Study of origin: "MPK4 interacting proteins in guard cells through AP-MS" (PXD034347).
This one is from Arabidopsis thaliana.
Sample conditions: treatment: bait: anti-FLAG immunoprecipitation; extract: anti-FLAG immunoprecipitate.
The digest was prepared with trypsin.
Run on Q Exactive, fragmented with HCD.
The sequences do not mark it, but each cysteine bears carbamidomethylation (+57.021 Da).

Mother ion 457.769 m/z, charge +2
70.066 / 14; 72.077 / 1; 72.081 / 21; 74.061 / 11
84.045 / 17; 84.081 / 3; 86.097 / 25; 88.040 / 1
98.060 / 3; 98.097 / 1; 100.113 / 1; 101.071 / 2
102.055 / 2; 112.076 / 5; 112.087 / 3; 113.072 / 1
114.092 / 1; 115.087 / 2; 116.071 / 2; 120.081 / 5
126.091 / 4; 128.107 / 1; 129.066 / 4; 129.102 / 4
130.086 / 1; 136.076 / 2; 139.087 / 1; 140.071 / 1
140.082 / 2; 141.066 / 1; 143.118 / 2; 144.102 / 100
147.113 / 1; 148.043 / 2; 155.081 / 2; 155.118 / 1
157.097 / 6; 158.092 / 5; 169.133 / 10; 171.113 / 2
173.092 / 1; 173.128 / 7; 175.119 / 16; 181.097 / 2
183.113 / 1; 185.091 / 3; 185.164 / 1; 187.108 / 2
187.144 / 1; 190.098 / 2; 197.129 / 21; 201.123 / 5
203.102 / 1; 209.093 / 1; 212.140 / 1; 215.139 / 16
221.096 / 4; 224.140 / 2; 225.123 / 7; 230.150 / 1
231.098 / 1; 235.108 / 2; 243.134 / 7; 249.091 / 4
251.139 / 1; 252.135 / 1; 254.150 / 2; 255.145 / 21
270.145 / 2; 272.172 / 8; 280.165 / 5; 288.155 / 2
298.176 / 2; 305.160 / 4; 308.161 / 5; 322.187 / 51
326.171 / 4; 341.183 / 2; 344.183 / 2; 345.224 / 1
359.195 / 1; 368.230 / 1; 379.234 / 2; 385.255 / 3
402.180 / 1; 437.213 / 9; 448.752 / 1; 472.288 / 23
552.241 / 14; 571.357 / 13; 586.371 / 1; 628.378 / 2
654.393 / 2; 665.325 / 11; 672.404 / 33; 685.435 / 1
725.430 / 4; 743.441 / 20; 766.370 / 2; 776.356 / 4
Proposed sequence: LESISLPR
Est. probability: 98%
Elemental formula: C40H71N11O13 | Backbone bonds with an ion: 5 of 7 | Measured neutral mass: 913.523 Da | Order taken from the database: L1-E2, S3-I4
Fragment matches:
  70.066 Imm-P
  84.045 Imm-E-H2O
  86.097 Imm-L/I
  102.055 Imm-E
  112.087 Imm-R-NH3
  158.092 y1-NH3+
  175.119 y1+
  215.139 a2+
  225.123 b2-H2O+
  243.134 b2+
  255.145 y2-NH3+
  270.145 int SIS-H2O
  272.172 y2+
  280.165 int SLP-H2O
  288.155 int SIS
  298.176 int SLP
  368.230 y3-NH3+
  385.255 y3+
  472.288 y4+
  654.393 y6-H2O+
  672.404 y6+